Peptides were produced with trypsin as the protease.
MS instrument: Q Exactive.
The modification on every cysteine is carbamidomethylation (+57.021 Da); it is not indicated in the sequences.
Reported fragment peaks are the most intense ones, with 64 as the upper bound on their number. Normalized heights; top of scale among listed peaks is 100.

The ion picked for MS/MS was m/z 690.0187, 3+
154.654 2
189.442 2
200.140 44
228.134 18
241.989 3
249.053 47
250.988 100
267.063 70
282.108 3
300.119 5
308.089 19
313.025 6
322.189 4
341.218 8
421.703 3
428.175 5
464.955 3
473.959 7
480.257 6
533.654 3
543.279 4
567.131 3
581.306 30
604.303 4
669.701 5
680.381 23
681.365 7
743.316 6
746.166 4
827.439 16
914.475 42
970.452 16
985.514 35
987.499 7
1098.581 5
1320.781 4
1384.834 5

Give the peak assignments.
322.189 (y2 +FR), 480.257 (y4 +SA), 581.306 (y5 +T), 680.381 (y6 +V), 827.439 (y7 +F), 914.475 (y8 +S), 985.514 (y9 +A), 1098.581 (y10 +L), 228.134 (b2 +NI), 341.218 (b3 +I), 543.279 (b5 +SD), 970.452 (b9), 200.140 (a2), 282.108 (int(SDP-H2O)), 300.119 (int(SDP))

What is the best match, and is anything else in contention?
NIISDPSDQLASFVTSAFR
Confidence: 0.99
Other candidates: none